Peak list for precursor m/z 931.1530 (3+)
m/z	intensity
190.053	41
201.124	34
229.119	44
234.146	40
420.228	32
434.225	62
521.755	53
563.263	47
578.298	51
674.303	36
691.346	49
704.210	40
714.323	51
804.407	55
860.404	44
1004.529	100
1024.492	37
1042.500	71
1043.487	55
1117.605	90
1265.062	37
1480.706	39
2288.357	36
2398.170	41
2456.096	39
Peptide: QTVVSDTELSIVESSVISLLQEAESK - 90%
Modified residues: none
Calculated mass: 2790.4386 Da
Precursor error: -0.5 ppm
Neutral mass: 2790.437 Da
Fragment annotation: [(201.12, "internal-TV"), (229.12, "internal-VE"), (234.15, "y2"), (434.23, "y4"), (563.26, "y5"), (674.30, "y6-NH3"), (714.32, "b7-NH3"), (804.41, "y7"), (860.40, "b8"), (1004.53, "y9"), (1042.50, "b10-H2O"), (1043.49, "b10-NH3"), (1117.61, "y10")]

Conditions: This one is from Homo sapiens. Dox induction 24 h, 50 µM biotin 1 h; RIPA lysis, streptavidin Sepharose pull-down, on-bead trypsin digest; nanoLC on Aurora C18 column, Q Exactive HF, DDA top-12. The sample: material: cells; extract: streptavidin pull-down of biotinylated proteins. Proteolysis was carried out with trypsin. Note that the instrument was Q Exactive HF. These are deconvoluted peaks, so an ion of higher charge, the precursor included, can appear at its 1+ m/z.